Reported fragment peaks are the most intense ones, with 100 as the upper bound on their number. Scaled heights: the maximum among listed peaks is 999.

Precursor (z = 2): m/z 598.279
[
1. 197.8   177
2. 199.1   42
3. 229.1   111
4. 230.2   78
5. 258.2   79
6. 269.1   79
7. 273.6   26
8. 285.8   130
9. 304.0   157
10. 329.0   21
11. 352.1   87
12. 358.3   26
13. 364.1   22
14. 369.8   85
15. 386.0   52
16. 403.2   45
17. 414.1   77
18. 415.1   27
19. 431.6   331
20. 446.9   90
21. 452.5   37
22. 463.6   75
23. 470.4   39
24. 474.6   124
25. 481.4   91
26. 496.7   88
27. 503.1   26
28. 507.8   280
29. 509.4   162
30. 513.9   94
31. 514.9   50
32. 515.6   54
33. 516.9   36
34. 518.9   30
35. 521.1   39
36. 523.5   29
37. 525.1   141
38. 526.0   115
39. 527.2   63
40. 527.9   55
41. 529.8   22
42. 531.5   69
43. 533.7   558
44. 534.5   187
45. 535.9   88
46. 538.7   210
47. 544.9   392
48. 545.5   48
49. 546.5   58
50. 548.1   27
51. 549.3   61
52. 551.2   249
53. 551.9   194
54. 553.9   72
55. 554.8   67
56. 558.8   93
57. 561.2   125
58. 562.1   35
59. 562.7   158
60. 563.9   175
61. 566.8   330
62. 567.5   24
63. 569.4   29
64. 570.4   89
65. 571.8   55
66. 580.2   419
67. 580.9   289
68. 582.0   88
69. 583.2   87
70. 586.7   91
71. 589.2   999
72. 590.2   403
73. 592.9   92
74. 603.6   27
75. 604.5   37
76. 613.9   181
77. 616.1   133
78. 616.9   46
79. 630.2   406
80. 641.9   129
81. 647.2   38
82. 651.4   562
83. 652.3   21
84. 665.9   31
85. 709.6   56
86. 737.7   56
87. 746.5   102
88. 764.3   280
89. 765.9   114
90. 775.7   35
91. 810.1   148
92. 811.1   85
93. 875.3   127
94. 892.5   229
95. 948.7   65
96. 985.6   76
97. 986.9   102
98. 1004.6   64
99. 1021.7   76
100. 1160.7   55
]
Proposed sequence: (ac)-SC(pam)QISC(pam)KSR, very high, 98%
Elemental formula: C46H82N16O17S2
Calculated mass: 1194.5485 Da
Share of listed intensity explained: 25%
From protein: Keratin, type II cytoskeletal 2 epidermal (KRT2, P35908)
Location: 2-10
Protein's organism: Homo sapiens
Neutral mass: 1194.543 Da
Order not fixed by the main ion series: S5-R9
Assignments: 304.0 = b2 | 414.1 = b3-H2O | 446.9 = y7++ | 533.7 = y8++ | 589.2 = prec-H2O++ | 651.4 = y5 | 652.3 = y5 M+1 | 764.3 = y6 | 875.3 = y7-NH3 | 892.5 = y7

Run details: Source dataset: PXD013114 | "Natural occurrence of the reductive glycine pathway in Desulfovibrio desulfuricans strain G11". Source species: Desulfovibrio falkowii. Digestion enzyme: trypsin. Note that the data were acquired on LTQ Orbitrap with CID fragmentation. Expect fragment mass errors of up to 0.5 m/z.